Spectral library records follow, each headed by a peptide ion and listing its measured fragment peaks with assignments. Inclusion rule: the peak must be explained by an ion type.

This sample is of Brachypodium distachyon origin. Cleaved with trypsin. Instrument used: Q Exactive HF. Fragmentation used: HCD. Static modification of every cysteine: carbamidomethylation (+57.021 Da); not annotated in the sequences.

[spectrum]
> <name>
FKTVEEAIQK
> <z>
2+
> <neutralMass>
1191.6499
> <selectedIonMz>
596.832
120.081 | 56% "imm F"
129.102 | 100% "y1-H2O"
130.087 | 11% "y1-NH3"
147.113 | 17% "y1"
257.161 | 3% "y2-H2O"
258.144 | 7% "y2-NH3"
275.171 | 4% "y2"
276.171 | 12% "b2"
330.130 | 2% "int(EEA)"
377.220 | 2% "b3"
388.254 | 2% "y3"
459.292 | 3% "y4"
523.303 | 2% "y9++"
587.825 | 2% "p-H2O++"
588.336 | 3% "y5"
717.382 | 4% "y6"
816.447 | 5% "y7"
899.487 | 3% "y8-H2O"
917.494 | 17% "y8"
Probability: 99%

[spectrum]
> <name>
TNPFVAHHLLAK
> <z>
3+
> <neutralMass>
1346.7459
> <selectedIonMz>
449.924
110.072 | 59% "imm H"
120.081 | 57% "imm F"
129.102 | 83% "y1-H2O"
130.086 | 43% "y1-NH3"
147.113 | 62% "y1"
188.103 | 21% "a2"
198.087 | 22% "b2-H2O"
199.072 | 42% "b2-NH3"
200.139 | 17% "y2-H2O"
201.123 | 14% "y2-NH3"
216.098 | 100% "b2"
218.152 | 53% "y2"
291.192 | 11% "y5++"
331.233 | 27% "y3"
344.197 | 35% "int(PFV)"
378.224 | 12% "y10+++"
395.240 | 16% "y7++"
444.318 | 19% "y4"
444.771 | 20% "y8++"
518.311 | 19% "y9++"
552.291 | 16% "int(PFVAH)"
566.836 | 35% "y10++"
581.380 | 38% "y5"
689.349 | 14% "int(PFVAHH)"
718.439 | 27% "y6"
789.475 | 43% "y7"
888.540 | 35% "y8"
1035.600 | 16% "y9"
Probability: 99%

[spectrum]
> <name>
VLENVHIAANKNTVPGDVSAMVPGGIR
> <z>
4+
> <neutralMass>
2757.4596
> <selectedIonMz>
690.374
175.119 | 12% "y1"
185.165 | 10% "a2"
187.108 | 3% "int(VS)"
212.103 | 3% "int(PGG)"
213.160 | 4% "b2"
250.153 | 11% "y5++"
270.108 | 10% "int(PGD)"
288.202 | 3% "y2"
311.172 | 2% "int(VPGG)"
325.184 | 3% "int(PGGI)"
369.176 | 7% "int(VPGD)"
402.246 | 8% "y4"
456.208 | 2% "int(PGDVS)"
482.270 | 6% "y5-NH3"
499.298 | 100% "y5"
555.318 | 2% "b5"
598.368 | 18% "y6"
692.369 | 5% "b6"
729.407 | 17% "y7"
752.422 | 3% "b14++"
800.452 | 7% "y8"
805.454 | 5% "b7"
876.491 | 3% "b8"
886.961 | 4% "b17++"
887.473 | 14% "y9"
947.527 | 3% "b9"
971.020 | 2% "b19-H2O++"
971.498 | 5% "b19-NH3++"
1061.562 | 2% "b10"
1503.807 | 5% "b14"
Probability: 99%

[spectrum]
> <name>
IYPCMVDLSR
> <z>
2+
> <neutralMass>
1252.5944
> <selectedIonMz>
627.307
112.087 | 7% "imm R-NH3"
136.076 | 100% "imm Y"
175.119 | 35% "y1"
249.159 | 77% "a2"
277.154 | 13% "b2"
375.236 | 27% "y3"
389.129 | 14% "int(PCM)"
440.702 | 7% "y7++"
488.196 | 9% "int(PCMV)"
489.232 | 53% "y8++"
589.332 | 20% "y5"
720.372 | 48% "y6"
880.404 | 46% "y7"
977.455 | 77% "y8"
Probability: 99%

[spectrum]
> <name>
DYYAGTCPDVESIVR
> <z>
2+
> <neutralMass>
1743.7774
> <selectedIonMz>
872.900
133.043 | 8% "imm C(cam)"
136.076 | 100% "imm Y"
175.120 | 31% "y1"
207.113 | 9% "int(YA-CO)"
217.082 | 19% "int(ES)"
235.108 | 8% "int(YA)"
251.102 | 68% "a2"
279.097 | 74% "b2"
442.159 | 38% "b3"
474.302 | 16% "y4"
513.198 | 9% "b4"
603.344 | 12% "y5"
702.414 | 26% "y6"
914.495 | 96% "y8"
1074.519 | 32% "y9"
1175.568 | 13% "y10"
1214.584 | 10% "y11-H2O"
1232.597 | 50% "y11"
Probability: 99%